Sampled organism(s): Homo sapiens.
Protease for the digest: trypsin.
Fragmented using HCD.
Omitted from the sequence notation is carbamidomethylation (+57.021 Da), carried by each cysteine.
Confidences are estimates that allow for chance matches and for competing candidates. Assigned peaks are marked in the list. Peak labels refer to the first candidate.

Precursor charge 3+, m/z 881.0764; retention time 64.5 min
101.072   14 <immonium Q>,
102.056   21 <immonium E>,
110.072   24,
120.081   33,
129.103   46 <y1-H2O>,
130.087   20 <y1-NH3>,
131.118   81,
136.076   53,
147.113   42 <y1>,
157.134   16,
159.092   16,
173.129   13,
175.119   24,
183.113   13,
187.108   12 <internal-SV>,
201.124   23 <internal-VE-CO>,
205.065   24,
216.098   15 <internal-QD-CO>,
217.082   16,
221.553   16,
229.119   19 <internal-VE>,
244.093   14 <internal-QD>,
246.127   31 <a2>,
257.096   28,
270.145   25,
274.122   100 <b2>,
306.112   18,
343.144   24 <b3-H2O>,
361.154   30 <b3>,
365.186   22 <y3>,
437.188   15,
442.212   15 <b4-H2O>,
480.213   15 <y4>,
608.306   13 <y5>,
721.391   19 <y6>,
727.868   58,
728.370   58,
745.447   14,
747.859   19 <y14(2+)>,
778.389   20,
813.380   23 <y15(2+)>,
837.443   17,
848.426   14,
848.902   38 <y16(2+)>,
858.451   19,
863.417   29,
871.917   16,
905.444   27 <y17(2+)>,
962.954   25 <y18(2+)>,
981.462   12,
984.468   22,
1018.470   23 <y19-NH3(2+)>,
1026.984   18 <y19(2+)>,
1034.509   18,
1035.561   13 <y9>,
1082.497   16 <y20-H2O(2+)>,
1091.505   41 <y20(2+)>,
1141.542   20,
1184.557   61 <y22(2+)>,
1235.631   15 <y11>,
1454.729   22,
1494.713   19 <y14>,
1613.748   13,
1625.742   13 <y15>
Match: LCSVEQDLAMGSDAEGEKIKDSMK
Match confidence: almost certain, 99%
Alternative assignments: -
Monoisotopic mass: 2640.2081 Da; Error: -0.3 ppm; Taxon: Homo sapiens; Stretches of unproven order: L1-C2, G11-D13, A14-E15, G16-K18, S22-M23